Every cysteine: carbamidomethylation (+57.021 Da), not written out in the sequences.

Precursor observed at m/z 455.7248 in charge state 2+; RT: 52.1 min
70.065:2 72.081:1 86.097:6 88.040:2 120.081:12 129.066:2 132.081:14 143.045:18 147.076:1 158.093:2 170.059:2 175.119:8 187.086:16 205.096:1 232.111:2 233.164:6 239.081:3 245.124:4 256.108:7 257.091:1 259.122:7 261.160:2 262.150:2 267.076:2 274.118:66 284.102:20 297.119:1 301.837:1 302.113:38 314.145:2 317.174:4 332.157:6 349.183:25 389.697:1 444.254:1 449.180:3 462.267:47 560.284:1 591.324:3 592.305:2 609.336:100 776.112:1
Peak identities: y5 at 609.336, a2 at 274.118, y4 at 462.267, b2 at 302.113, y3 at 349.183, b2-H2O at 284.102, Imm-F at 120.081, y1 at 175.119, Imm-L/I at 86.097, internal FI-CO at 233.164, y3-NH3 at 332.157, y2-NH3 at 245.124, b3 at 449.180, y5-H2O at 591.324, internal FI at 261.160, y2 at 262.150, a1 at 88.040, y1-NH3 at 158.093, y5-NH3 at 592.305, y6-NH3^2 at 389.697, y4-H2O at 444.254
Possible peptides:
1. DWFISSR	confident, 99%
Calculated monoisotopic mass: 909.4345 Da
Error: +0.6 ppm
Explained intensity: 80%
Backbone bonds with an ion: 5 of 6
Taxon: Sordaria macrospora
Precursor neutral mass: 909.435 Da

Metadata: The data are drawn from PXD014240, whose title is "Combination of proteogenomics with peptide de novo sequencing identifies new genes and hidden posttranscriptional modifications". In terms of species, the sample is from Sordaria macrospora. The digest was prepared with trypsin.